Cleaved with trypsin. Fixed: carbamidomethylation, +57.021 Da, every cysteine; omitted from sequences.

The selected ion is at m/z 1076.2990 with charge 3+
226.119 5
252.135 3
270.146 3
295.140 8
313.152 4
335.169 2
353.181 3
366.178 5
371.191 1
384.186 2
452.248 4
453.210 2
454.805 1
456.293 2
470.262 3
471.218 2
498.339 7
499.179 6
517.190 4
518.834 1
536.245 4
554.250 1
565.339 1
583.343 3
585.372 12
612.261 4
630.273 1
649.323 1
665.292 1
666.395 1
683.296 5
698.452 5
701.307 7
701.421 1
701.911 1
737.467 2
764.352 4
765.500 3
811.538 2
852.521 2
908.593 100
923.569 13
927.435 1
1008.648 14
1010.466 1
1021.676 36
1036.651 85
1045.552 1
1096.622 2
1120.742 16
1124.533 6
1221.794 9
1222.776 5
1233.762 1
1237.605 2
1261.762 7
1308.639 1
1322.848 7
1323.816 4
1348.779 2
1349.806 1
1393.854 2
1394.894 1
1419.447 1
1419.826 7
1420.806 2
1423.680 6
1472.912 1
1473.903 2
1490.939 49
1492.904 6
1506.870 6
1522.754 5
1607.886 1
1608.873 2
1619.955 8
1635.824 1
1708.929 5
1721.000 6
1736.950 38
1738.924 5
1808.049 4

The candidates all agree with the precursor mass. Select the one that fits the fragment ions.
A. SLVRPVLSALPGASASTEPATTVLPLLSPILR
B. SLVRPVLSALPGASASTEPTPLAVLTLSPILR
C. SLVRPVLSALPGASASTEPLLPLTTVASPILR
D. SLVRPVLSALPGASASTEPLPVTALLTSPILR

A

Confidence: high
Fragment assignments:
226.119 → int PGA
252.135 → int PAT-H2O
270.146 → int PAT
313.152 → int PGAS
371.191 → int PATT
384.186 → int PGASA
454.805 → y8²⁺
456.293 → b4
470.262 → int PATTV
471.218 → int PGASAS
498.339 → y4
518.834 → b10²⁺
583.343 → int PATTVL
585.372 → y5
666.395 → b14-NH3²⁺
698.452 → y6
701.421 → b15-H2O²⁺
701.911 → b15-NH3²⁺
737.467 → y14-NH3²⁺
765.500 → b7
811.538 → y7
852.521 → b8
908.593 → y8
923.569 → b9
1021.676 → y9
1036.651 → b10
1045.552 → b22-NH3²⁺
1120.742 → y10
1221.794 → y11
1233.762 → a13
1261.762 → b13
1322.848 → y12
1348.779 → b14
1393.854 → y13
1419.826 → b15
1472.912 → y14-H2O
1473.903 → y14-NH3
1490.939 → y14
1506.870 → b16
1607.886 → b17
1619.955 → y15
1721.000 → y16
1736.950 → b18
1808.049 → y17